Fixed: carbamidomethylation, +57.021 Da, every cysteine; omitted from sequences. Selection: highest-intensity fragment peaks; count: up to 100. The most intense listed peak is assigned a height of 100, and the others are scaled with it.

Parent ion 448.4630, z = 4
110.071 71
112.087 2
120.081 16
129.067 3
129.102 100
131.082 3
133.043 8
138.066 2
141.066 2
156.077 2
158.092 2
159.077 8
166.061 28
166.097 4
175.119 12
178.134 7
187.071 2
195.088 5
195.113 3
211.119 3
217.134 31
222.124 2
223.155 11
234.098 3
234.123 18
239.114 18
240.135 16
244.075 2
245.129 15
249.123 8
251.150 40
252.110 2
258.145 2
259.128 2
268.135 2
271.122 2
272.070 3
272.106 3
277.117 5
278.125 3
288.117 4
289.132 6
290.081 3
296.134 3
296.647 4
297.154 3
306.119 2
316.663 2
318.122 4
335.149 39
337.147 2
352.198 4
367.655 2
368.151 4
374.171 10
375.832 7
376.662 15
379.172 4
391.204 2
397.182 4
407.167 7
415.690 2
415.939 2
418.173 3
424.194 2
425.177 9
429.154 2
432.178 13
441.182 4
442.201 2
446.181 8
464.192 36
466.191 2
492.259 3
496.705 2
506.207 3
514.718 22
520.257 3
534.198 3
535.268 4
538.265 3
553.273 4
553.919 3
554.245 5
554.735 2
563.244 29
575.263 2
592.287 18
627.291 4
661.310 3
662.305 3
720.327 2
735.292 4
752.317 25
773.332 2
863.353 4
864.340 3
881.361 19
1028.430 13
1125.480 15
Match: IHTGEKPFECKECR (secure)
Modified residues: only the fixed ones
Explained intensity: 71%
Order taken from the database: I1-H2, G4-E5
Peak labels: Imm-H at 110.071, Imm-R-NH3 at 112.087, Imm-F at 120.081, int. TG-CO at 131.082, Imm-C(cam) at 133.043, int. TG-H2O at 141.066, y1-NH3 at 158.092, int. TG at 159.077, y1 at 175.119, int. GE at 187.071, int. HT-CO at 211.119, int. PF-CO at 217.134, a2 at 223.155, int. HT at 239.114, int. EK-H2O at 240.135, int. PF at 245.129, int. FE-CO at 249.123, b2 at 251.150, int. EK at 258.145, int. EC-H2O at 272.070, int. FE at 277.117, int. HTG-H2O at 278.125, int. TGE at 288.117, int. CK at 289.132, int. EC at 290.081, int. HTG at 296.134, y4 2+ at 296.647, y2-NH3 at 318.122, y2 at 335.149, b3 at 352.198, y5-H2O 2+ at 367.655, y5-NH3 2+ at 368.151, int. PFE at 374.171, y8 3+ at 375.832, y5 2+ at 376.662, int. ECK at 418.173, int. HTGE at 425.177, y6-H2O 2+ at 432.178, y6 2+ at 441.182, y3-H2O at 446.181, y3 at 464.192, y7-NH3 2+ at 506.207, y7 2+ at 514.718, int. PFEC at 534.198, b5 at 538.265, y8-NH3 2+ at 554.735, y8 2+ at 563.244, y4-NH3 at 575.263, y4 at 592.287, y9 2+ at 627.291, y11 2+ at 720.327, y5-NH3 at 735.292, y5 at 752.317, y6-H2O at 863.353, y6-NH3 at 864.340, y6 at 881.361, y7 at 1028.430, y8 at 1125.480

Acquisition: Sample conditions: run type: standard. Fragmentation was done with HCD. The peptides are synthetic standards.